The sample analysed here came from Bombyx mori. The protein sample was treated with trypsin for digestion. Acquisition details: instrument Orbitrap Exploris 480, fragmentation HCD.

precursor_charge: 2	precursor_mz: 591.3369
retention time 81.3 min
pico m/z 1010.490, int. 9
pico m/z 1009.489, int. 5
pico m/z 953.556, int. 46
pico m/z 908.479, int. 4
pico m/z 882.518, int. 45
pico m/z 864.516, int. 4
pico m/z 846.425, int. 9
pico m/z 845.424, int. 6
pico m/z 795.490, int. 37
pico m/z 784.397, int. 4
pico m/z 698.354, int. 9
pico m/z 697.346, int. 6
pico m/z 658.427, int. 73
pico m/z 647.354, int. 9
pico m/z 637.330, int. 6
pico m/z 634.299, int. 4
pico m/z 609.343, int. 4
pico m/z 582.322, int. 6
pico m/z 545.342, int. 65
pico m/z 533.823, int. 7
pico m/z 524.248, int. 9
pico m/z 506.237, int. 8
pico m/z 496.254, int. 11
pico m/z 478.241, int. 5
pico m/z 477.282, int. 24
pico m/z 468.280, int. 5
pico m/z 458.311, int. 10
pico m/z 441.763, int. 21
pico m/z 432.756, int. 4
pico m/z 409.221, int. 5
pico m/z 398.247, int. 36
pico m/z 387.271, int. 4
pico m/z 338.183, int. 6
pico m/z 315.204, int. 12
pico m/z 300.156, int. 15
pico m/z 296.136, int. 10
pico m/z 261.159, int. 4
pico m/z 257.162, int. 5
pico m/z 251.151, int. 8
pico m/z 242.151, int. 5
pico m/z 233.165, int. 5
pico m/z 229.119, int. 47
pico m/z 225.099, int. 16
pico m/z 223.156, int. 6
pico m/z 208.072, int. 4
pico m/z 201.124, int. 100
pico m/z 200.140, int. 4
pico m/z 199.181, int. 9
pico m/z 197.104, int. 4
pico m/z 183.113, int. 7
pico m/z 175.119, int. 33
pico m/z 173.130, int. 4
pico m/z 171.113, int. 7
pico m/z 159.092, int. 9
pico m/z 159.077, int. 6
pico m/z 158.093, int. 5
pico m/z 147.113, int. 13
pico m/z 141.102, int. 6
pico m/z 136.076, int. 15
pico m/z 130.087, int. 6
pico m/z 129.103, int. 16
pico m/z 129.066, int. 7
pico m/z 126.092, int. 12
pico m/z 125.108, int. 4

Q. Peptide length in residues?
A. Its length is 11 residues.

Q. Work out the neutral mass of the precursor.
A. First m/z − 1.00728, then × 2: 1180.659 Da.

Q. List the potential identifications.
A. DIASHLSALVR
Match confidence: very strong

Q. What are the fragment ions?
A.
158.093: y1-NH3
159.077: int. AS
175.119: y1
197.104: int. SH-CO
201.124: a2
223.156: int. HL-CO
225.099: int. SH
229.119: b2
251.151: int. HL
257.162: y2-NH3
296.136: int. ASH
300.156: b3
338.183: int. SHL
387.271: y3
398.247: y7 2+
409.221: int. IASH
432.756: y8-H2O 2+
441.763: y8 2+
458.311: y4
468.280: y9-H2O 2+
477.282: y9 2+
496.254: a5
506.237: b5-H2O
524.248: b5
533.823: y10 2+
545.342: y5
637.330: b6
658.427: y6
795.490: y7
882.518: y8
908.479: b9
953.556: y9

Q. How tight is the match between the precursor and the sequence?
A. Theory gives m/z 591.3355; the error is then +2.4 ppm.

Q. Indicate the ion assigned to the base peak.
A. At m/z 201.124: a2, corresponding to the first 2 residues (DI), charge 1+, minus CO.

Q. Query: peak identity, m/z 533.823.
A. m/z 533.823 corresponds to y10 2+, i.e. the last 10 residues (IASHLSALVR), charge 2+.